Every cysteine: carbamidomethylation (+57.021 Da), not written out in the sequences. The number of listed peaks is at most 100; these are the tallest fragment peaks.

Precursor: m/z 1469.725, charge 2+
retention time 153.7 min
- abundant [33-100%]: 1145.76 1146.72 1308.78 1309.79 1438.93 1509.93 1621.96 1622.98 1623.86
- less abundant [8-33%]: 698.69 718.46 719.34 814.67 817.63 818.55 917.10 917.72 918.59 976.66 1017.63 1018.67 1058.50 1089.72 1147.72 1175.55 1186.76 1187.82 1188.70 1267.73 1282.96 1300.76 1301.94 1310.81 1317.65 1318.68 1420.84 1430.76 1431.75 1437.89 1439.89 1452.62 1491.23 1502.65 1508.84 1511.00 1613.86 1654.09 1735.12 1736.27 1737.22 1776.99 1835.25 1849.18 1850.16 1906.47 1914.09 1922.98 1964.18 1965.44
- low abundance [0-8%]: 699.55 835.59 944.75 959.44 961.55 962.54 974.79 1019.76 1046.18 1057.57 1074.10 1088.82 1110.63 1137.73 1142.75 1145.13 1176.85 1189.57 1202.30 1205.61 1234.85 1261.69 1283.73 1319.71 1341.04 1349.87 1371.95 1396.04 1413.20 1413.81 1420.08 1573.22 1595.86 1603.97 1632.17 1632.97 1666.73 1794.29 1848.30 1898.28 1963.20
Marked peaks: 718.46 is y6, 817.63 is y7, 959.44 is b8-17, 1017.63 is y9, 1018.67 is y9 isotope, 1088.82 is y10, 1145.76 is y11, 1300.76 is b11-17, 1301.94 is b11-17 isotope, 1308.78 is y12, 1309.79 is y12 isotope, 1317.65 is b11, 1413.20 is y25^2+, 1413.81 is b12-17, 1420.84 is y13-17, 1430.76 is b12, 1431.75 is b12 isotope, 1437.89 is y13, 1508.84 is y14, 1603.97 is y15-18, 1613.86 is b14-17, 1621.96 is y15, 1622.98 is y15 isotope, 1735.12 is y16, 1736.27 is y16 isotope, 1963.20 is y18
Proposed sequence: LQDQFNDDDLILAEYGATVVGMEILR (99%)
Chemical formula: C129H204N32O44S; Bonds covered: 12 of 25; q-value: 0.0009; Species: Bacillus subtilis; Measured neutral mass: 2937.435 Da; Stretches of unproven order: Q2-D8, D9-L10, T18-V19, G21-R26

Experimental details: In terms of species, the sample is from Bacillus subtilis subsp. subtilis str. 168. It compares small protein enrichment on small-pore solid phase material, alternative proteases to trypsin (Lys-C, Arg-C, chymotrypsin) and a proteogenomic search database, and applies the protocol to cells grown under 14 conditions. Sample conditions: strain: 168 trp+; material: cells; extract: trypsin digest; method: LTQ Orbitrap Elite, CID. The protease here was trypsin. Note that fragmentation was by CID. Fragment m/z values are accurate only to about 0.5.